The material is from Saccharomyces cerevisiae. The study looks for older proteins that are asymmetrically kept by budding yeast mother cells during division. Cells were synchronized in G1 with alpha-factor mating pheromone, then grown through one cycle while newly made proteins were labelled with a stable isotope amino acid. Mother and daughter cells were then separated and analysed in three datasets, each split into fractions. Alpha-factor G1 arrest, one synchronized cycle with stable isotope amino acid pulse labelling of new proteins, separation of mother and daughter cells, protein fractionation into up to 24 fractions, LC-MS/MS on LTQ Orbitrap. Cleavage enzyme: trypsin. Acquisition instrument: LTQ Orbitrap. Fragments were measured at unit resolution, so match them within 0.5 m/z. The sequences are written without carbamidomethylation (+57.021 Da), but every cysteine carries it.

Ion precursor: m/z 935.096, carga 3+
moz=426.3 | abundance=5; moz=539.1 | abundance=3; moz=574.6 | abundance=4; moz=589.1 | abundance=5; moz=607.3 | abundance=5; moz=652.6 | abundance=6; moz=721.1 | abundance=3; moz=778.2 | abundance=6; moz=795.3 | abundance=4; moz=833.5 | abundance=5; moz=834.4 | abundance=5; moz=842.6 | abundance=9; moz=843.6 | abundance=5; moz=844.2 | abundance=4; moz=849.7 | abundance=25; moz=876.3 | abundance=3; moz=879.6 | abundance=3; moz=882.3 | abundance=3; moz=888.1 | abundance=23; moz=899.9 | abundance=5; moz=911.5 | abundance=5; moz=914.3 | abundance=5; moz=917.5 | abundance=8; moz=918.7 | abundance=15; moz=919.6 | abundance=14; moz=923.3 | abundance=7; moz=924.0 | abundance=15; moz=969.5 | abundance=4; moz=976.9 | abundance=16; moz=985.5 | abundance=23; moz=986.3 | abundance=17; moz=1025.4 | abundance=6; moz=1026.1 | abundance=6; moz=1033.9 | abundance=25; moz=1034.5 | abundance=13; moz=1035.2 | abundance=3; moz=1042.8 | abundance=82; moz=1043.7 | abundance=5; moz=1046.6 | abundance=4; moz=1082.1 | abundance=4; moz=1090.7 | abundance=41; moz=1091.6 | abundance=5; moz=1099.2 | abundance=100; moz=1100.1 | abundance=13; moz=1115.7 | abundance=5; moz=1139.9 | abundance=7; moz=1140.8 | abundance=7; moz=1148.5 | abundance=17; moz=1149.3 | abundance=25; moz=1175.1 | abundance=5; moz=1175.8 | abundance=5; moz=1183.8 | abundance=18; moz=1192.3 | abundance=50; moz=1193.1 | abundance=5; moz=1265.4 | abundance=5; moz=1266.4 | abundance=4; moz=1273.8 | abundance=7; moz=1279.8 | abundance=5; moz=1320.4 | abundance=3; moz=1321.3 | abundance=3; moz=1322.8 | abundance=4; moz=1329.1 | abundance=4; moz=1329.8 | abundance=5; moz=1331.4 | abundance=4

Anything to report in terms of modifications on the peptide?
No modifications to list.

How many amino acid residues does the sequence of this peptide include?
Peptide length = 25 residues.

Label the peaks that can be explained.
y9 at 1046.6, y10 +E at 1175.8, y12^2 +HK at 721.1, y13^2 +N at 778.2, y14^2 +E at 842.6, y15^2 +D at 899.9, y18^2 +NGN at 1042.8, y19^2 +I at 1099.2, y20^2 +V at 1148.5, y21^2 +S at 1192.3, y22^2 +Y at 1273.8, y22^3 at 849.7, y23^3 +D at 888.1, b6 at 607.3, b16^2 at 879.6, b23^2 at 1279.8, b24^2 +V at 1329.1, y17-NH3^2 or y17-H2O^2 at 976.9, y18-H2O^2 or y18-NH3^2 at 1033.9

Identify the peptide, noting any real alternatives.
AADYSVINGNDENHKEDNNESQIVK
Probability: 99%
Next best: none close

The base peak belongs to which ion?
That peak, m/z 1099.2, is y19^2: the last 19 residues (INGNDENHKEDNNESQIVK), charge 2+.

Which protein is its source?
ATP-dependent RNA helicase ROK1 (ROK1, P45818), residues 23 to 47.

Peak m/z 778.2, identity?
The identity of the m/z 778.2 peak is y13^2: the last 13 residues (NHKEDNNESQIVK), charge 2+.